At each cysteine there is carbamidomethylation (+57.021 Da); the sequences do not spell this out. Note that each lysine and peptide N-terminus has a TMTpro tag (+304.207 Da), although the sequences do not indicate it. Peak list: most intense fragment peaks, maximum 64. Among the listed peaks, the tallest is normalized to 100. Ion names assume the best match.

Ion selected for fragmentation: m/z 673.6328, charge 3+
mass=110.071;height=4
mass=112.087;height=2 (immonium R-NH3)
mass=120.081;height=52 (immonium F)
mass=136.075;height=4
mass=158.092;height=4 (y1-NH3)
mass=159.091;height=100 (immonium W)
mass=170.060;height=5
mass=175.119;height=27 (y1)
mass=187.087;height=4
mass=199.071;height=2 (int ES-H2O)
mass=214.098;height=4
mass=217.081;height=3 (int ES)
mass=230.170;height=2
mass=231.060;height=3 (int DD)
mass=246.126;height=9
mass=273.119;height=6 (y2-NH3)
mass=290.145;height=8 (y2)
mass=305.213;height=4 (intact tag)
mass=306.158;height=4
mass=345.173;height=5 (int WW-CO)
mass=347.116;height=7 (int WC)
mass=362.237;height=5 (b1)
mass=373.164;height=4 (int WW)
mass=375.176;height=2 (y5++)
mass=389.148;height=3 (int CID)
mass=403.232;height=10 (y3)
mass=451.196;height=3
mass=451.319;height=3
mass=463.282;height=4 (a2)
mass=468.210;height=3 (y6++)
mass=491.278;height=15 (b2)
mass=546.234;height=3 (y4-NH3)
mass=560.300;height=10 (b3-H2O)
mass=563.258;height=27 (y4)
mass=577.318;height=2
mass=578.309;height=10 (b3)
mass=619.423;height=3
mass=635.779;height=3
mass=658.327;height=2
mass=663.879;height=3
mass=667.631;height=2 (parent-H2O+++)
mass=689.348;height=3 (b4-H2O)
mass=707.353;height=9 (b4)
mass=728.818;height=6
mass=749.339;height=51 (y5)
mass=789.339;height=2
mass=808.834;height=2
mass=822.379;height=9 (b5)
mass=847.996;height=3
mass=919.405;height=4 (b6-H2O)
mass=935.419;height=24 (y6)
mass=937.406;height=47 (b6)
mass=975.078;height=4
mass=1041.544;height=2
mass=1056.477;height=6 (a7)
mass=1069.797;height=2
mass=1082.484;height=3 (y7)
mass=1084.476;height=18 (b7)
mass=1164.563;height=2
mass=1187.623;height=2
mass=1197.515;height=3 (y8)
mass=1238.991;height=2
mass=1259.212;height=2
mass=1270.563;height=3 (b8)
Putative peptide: GESEDDFWWCIDR
ID confidence: confident
Mass error: -1.7 ppm
Share of listed intensity explained: 85%
Order not shown by the fragments: none

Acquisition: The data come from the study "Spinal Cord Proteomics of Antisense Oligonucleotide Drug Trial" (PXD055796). The biological material was derived from Homo sapiens. Sample conditions: run type: fraction series; material: spinal cord tissue; extract: high-pH reversed-phase peptide fraction; fraction: 43. The sample was digested using trypsin. Which instrument and fragmentation? Orbitrap Astral and HCD.